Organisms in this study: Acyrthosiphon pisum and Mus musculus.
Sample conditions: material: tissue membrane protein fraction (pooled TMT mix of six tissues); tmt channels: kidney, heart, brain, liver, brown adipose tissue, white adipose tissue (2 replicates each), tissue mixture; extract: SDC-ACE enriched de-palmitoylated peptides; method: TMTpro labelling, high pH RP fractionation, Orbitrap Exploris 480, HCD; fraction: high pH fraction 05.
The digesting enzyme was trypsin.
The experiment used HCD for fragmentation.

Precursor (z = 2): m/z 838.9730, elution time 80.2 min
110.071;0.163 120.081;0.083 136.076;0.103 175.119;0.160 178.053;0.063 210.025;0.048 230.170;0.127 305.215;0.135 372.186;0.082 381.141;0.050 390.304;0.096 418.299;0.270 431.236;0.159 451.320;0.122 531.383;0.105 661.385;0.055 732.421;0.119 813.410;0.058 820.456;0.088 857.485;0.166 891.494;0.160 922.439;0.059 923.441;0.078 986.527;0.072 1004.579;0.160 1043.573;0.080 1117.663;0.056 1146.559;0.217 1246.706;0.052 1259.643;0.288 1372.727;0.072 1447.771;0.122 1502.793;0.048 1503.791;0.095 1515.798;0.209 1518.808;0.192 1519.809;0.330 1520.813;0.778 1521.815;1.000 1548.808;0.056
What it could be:
1. [TMTpro]-LIC[Carbamidomethyl]EALIEQGAR - 99%
Elemental formula: C66[13C]7H126N18[15N]2O22S; Monoisotopic mass: 1675.9252 Da; Intensity explained: 34%; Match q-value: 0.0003; Protein match: Ankyrin repeat domain 50 (Ankrd50, F7BE84); Residues: 824-835; Organism: Mus musculus; Observed mass: 1675.931 Da
Ion assignments:
ion	m/z
y1	175.119
whole tag	305.215
a1	390.304
b1	418.299
y4	431.236
b2	531.383
b4	820.456
y8	857.485
b5	891.494
y9	986.527
b6	1004.579
b7	1117.663
y10	1146.559
b8	1246.706
y11	1259.643